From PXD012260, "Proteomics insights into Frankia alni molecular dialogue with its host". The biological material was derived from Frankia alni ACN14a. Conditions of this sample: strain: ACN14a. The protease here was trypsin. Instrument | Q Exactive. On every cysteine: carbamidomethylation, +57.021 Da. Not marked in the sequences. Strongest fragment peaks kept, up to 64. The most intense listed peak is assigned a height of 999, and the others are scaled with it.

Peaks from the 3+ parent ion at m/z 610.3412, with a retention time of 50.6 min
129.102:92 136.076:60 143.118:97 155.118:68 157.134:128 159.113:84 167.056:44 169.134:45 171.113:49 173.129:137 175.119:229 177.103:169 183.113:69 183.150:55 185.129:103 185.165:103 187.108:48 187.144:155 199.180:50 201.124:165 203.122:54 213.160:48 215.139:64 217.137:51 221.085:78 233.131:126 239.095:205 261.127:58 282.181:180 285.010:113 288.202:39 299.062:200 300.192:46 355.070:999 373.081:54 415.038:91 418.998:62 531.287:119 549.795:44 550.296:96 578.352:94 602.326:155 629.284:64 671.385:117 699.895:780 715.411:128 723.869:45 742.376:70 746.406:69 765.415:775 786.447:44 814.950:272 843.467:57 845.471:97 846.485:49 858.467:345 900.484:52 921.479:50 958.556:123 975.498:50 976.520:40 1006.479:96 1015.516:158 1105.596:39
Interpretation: ISVMGGEQAAAVLATVRR
Certainty: high, 90%
PTMs: none
Molecular formula: C77H137N25O24S
Monoisotopic mass: 1827.9989 Da
Error: +1.6 ppm
Matched intensity: 38%
Bond coverage: 7 of 17
Protein's organism: Frankia alni
Precursor neutral mass: 1828.002 Da
Identified fragments:
- y1, 175.119
- y11 2+, 578.352
- y13 2+, 671.385
- y14 2+, 699.895
- y15 2+, 765.415
- y16 2+, 814.950
- y17 2+, 858.467
- b2, 201.124
- b3, 300.192
- b2-H2O, 183.113
- b3-H2O, 282.181
- a2, 173.129